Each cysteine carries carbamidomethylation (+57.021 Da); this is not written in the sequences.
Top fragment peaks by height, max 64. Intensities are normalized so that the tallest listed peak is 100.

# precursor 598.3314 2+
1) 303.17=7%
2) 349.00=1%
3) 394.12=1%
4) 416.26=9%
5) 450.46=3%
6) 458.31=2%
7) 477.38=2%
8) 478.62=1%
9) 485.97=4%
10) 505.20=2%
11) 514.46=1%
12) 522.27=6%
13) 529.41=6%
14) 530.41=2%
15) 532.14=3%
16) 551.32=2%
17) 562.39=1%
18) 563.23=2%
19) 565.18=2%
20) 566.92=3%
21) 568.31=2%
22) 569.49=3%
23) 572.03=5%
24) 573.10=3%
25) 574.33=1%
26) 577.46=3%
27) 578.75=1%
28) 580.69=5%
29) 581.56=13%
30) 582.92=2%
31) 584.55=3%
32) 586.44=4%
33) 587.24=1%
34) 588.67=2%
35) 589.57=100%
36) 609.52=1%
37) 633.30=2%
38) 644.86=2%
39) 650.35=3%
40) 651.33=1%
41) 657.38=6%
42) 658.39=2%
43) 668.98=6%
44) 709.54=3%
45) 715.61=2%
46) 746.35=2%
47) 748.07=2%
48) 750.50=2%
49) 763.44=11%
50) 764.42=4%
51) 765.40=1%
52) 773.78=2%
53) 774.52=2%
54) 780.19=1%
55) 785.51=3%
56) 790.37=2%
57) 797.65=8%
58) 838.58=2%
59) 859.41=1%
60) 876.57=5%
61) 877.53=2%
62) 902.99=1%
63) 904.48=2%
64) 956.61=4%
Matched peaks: 303.17 = y2 +QR, 416.26 = y3 +L, 529.41 = y4 +L, 657.38 = y5 +Q, 785.51 = y6 +Q, 485.97 = y8(2+) +AN, 522.27 = b5-17, 650.35 = b6-17, 763.44 = b7-17, 589.57 = precursor-18(2+), 530.41 = y4 isotope, 651.33 = b6-17 isotope, 658.39 = y5 isotope, 764.42 = b7-17 isotope
Likeliest peptide: QPANQQLLQR [0.99]
Mods: none | Calculated mass: 1194.6469 Da | Protein match: DNA ligase (NAD(+)) (CHLRE_06g294200v5, A0A2K3DQM5) | Protein positions: 801-810 | Species: Chlamydomonas reinhardtii | Measured neutral mass: 1194.648 Da | Residues the ladder does not order: Q1-P2, A3-N4, Q9-R10

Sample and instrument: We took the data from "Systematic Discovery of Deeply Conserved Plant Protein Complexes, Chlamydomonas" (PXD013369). Source organism: Chlamydomonas reinhardtii. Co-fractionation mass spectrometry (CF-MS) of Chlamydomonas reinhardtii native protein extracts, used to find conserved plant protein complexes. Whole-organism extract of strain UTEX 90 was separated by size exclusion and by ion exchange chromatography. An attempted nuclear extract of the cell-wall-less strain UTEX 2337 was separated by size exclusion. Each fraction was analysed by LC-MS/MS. Proteolysis: trypsin. The fragment scans are low resolution (about ±0.5 m/z).